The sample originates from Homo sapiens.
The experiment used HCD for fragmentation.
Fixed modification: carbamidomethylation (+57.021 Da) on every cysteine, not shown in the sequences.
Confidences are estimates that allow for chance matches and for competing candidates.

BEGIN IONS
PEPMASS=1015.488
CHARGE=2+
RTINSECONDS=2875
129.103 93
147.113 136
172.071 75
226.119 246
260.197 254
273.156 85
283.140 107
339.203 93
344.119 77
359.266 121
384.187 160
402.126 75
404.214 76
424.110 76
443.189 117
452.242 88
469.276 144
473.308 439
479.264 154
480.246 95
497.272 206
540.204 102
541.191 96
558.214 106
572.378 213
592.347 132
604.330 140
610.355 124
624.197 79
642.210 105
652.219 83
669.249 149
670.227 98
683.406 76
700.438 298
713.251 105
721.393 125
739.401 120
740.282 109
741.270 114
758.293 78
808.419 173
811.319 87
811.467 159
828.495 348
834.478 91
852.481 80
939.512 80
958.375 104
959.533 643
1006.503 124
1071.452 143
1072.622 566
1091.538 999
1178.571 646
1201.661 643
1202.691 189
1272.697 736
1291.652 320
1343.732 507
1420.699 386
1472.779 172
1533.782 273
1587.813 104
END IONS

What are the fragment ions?
147.11 y1 | 260.20 y2 | 359.27 y3 | 473.31 y4 | 572.38 y5 | 700.44 y6 | 828.50 y7 | 959.53 y8 | 1072.62 y9 | 1201.66 y10 | 1272.70 y11 | 1343.73 y12 | 1472.78 y13 | 1587.81 y14 | 443.19 b5 | 558.21 b6 | 758.29 b8 | 958.38 b10 | 1071.45 b11 | 683.41 y6-NH3 | 811.47 y7-NH3 | 540.20 b6-H2O | 541.19 b6-NH3 | 669.25 b7-H2O | 670.23 b7-NH3 | 740.28 b8-H2O | 741.27 b8-NH3 | 811.32 b9-H2O | 129.10 a2 | 172.07 internal GN | 344.12 internal GNGD | 402.13 internal NGDD

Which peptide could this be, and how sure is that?
VGNGDDEAAELMQQVNVLK [90%]

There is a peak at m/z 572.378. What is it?
m/z 572.378 corresponds to y5, i.e. the last 5 residues (VNVLK), charge 1+.

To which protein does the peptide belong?
Microtubule-associated protein RP/EB family member 1 (MAPRE1, Q15691), residues 186 to 204.

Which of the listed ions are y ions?
y1, y2, y3, y4, y5, y6, y7, y8, y9, y10, y11, y12, y13 and y14.

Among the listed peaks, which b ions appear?
b5, b6, b8, b10 and b11.